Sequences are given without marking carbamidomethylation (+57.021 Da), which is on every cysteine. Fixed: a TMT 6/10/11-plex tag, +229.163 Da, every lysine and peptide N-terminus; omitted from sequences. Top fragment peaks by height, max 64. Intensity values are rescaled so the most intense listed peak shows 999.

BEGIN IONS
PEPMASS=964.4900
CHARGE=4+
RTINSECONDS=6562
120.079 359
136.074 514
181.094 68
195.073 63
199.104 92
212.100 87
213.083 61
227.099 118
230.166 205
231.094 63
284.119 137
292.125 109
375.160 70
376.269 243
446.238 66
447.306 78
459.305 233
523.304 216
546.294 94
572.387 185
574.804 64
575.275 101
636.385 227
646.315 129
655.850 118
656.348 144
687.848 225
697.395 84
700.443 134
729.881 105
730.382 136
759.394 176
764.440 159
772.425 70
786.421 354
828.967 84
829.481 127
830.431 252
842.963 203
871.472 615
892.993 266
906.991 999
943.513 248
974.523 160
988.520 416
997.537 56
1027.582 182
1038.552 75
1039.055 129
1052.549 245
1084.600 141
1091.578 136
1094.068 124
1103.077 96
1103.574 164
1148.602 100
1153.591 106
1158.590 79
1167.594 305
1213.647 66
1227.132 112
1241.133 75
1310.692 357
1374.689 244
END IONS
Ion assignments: 376.27 y1, 523.30 y2, 636.39 y3, 764.44 y4, 1091.58 y7, 546.29 y7++, 1148.60 y8, 574.80 y8++, 1374.69 y10, 687.85 y10++, 446.24 b2, 575.28 b3, 646.32 b4, 759.39 b5, 830.43 b6, 943.51 b7, 656.35 b10++, 729.88 b11++, 786.42 b12++, 842.96 b13++, 871.47 b14++, 906.99 b15++, 988.52 b16++, 1052.55 b17++, 1103.08 b18++, 1167.59 b19++, 1241.13 b20++, 459.31 y2-CH4SO, 572.39 y3-CH4SO, 700.44 y4-CH4SO, 829.48 y5-CH4SO, 1027.58 y7-CH4SO, 1084.60 y8-CH4SO, 1213.65 y9-CH4SO, 1310.69 y10-CH4SO, 655.85 y10-CH4SO++, 1094.07 b18-H2O++, 1158.59 b19-H2O++, 181.09 int. PT-H2O, 199.10 int. PT, 213.08 int. TE-H2O, 227.10 int. PE, 231.09 int. TE, 284.12 int. PEG, 292.13 int. YQ, 120.08 imm F, 136.07 imm Y, 230.17 whole tag, 730.38 b11++ iso1, 1103.57 b18++ iso1
Best hit: SEEALALPRDFLLGAYQTEFPEGPTEQLM(+15.99)K (confidence 99%)
Formula: C168[13C]8H274N38[15N]2O54S | Theoretical neutral mass: 3853.9854 Da | Precursor mass error: -14.1 ppm | Backbone bonds with an ion: 23 of 29 | Protein match: Bifunctional epoxide hydrolase 2 (Ephx2, P34914) | Protein positions: 26-55 | Stretches of unproven order: S1-E2, P8-D10, P21-E22, P24-E26

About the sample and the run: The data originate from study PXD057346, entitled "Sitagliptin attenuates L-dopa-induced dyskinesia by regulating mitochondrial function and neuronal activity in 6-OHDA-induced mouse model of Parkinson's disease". The sample derives from Mus musculus. Sample details: run type: fraction series; material: striatum; mixed conditions: vehicle + L-dopa and sitagliptin + L-dopa; fraction: fraction 05. Peptides were produced with trypsin as the protease. Instrument: Orbitrap Exploris 240, HCD.